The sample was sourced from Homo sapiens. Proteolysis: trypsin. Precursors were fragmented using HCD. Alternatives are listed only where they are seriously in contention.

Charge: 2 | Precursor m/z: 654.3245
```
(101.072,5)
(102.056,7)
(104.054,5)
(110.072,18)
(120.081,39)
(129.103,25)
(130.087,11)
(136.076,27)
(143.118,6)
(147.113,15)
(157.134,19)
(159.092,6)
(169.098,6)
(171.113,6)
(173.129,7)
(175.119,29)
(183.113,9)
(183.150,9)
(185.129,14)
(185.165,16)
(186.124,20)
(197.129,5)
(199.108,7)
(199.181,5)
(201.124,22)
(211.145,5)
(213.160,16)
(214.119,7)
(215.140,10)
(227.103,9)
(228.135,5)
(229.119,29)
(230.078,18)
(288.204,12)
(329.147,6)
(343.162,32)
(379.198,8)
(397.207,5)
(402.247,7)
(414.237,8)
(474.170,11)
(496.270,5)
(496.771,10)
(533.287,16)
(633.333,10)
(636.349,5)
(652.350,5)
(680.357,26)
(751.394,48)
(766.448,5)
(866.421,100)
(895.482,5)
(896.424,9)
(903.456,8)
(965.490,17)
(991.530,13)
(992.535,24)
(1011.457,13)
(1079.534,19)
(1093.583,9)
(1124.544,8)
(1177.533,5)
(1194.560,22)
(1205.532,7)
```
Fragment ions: 104.054 = Imm-M; 120.081 = Imm-F; 175.119 = y1; 186.124 = internal NV-CO; 201.124 = a2; 214.119 = internal NV; 228.135 = internal NI; 229.119 = b2; 230.078 = internal DN; 288.204 = y2; 329.147 = internal DNV; 343.162 = b3; 402.247 = y3; 533.287 = y4; 680.357 = y5; 751.394 = y6; 866.421 = y7; 965.490 = y8; 1079.534 = y9; 1177.533 = y10-NH3; 1194.560 = y10
Possible identities:
1. IDNVDAFMNIR (0.99)
Modified residues: none
Elemental formula: C56H90N16O18S
Calculated mass: 1306.6340 Da
Bonds covered: 10 of 10
Protein: U7 snRNA-associated Sm-like protein LSm10 (LSM10, Q969L4)
Position in protein: 43-53